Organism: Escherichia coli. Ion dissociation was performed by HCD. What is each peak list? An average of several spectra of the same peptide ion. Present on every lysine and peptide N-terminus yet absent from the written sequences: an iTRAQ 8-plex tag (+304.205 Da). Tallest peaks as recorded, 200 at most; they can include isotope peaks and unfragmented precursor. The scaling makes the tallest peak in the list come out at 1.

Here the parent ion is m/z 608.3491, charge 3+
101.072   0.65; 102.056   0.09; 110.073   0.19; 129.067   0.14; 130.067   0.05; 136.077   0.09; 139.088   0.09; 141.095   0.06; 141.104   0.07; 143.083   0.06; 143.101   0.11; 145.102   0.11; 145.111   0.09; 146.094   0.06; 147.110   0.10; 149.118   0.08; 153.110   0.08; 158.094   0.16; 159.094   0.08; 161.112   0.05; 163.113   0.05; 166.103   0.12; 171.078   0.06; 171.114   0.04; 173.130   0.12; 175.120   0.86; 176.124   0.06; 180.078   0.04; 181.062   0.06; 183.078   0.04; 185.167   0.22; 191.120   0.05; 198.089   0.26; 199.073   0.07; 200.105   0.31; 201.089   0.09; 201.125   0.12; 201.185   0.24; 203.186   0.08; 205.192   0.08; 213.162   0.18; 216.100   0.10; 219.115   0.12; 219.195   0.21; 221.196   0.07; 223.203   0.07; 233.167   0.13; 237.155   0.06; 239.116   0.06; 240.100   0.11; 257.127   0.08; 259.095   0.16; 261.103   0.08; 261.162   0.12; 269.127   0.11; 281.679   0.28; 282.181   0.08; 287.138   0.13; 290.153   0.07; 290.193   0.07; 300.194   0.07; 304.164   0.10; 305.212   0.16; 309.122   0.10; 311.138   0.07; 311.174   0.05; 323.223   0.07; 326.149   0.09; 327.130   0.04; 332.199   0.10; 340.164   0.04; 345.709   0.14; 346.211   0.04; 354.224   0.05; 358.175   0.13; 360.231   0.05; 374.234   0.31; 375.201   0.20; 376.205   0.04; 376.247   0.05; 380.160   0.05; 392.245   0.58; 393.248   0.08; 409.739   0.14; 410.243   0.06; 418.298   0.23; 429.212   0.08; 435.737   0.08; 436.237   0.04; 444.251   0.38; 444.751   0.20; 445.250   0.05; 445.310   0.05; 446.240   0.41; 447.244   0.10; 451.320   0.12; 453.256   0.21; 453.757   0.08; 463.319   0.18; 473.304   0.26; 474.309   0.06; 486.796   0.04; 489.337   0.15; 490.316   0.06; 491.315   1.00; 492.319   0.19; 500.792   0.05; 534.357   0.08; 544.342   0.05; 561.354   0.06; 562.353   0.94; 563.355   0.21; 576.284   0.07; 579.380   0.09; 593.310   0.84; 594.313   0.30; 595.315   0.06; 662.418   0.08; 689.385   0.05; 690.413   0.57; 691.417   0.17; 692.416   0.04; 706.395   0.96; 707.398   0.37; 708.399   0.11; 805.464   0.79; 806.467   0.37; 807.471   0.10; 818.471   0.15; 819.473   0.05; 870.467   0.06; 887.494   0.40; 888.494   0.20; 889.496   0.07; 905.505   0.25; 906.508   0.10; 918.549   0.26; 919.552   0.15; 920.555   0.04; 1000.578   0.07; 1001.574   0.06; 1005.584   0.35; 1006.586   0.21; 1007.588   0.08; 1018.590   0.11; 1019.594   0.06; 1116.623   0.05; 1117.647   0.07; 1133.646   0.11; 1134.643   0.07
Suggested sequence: SVAQQSLVLFAAER (almost certain)
PTMs: only the fixed ones
Molecular formula: C74[13C]7H135N22[15N]O24
Matched intensity: 71%
Backbone bonds with an ion: 13 of 13
Protein: ATP synthase subunit alpha (atpA, P0ABB0)
Position in protein: 440-453
Stretches of unproven order: none
Explained peaks: imm Q (101.072) | imm E (102.056) | internal AA (143.083) | y1-NH3 (158.094) | internal VA (171.114) | internal SL-CO (173.130) | y1 (175.120) | y1 isotope (176.124) | internal AE-H2O (183.078) | internal LV-CO (185.167) | internal FA-CO (191.120) | internal QS-H2O (198.089) | internal AQ (200.105) | internal AE (201.089) | internal SL (201.125) | internal LV (213.162) | internal QS (216.100) | internal FA (219.115) | internal LF-CO (233.167) | internal QQ (257.127) | internal LF (261.162) | internal SLV-H2O (282.181) | y2-NH3 (287.138) | internal FAA (290.153) | internal SLV (300.194) | y2 (304.164) | whole tag (305.212) | internal LFA (332.199) | y3-NH3 (358.175) | internal VLF (360.231) | y3 (375.201) | y3 isotope (376.205) | b1 (392.245) | b1 isotope (393.248) | y4-NH3 (429.212) | y4 (446.240) | y4 isotope (447.244) | a2 (463.319) | b2-H2O (473.304) | b2-H2O isotope (474.309) | b2 (491.315) | b2 isotope (492.319) | a3 (534.357) | b3-H2O (544.342) | b3 (562.353) | b3 isotope (563.355) | y5-NH3 (576.284) | y5 (593.310) | y5 isotope (594.313) | y5 2nd isotope (595.315) | a4 (662.418) | b4 (690.413) | b4 isotope (691.417) | b4 2nd isotope (692.416) | y6 (706.395) | y6 isotope (707.398) | y6 2nd isotope (708.399) | y7 (805.464) | y7 isotope (806.467) | y7 2nd isotope (807.471) | b5 (818.471) | b5 isotope (819.473) | b6-H2O (887.494) | b6-H2O isotope (888.494) | b6-H2O 2nd isotope (889.496) | b6 (905.505) | b6 isotope (906.508) | y8 (918.549) | y8 isotope (919.552) | y8 2nd isotope (920.555) | b7-H2O (1000.578) | b7-H2O isotope (1001.574) | y9 (1005.584) | y9 isotope (1006.586) | y9 2nd isotope (1007.588) | b7 (1018.590) | b7 isotope (1019.594) | y10-NH3 (1116.623) | b8 (1117.647) | y10 (1133.646) | y10 isotope (1134.643)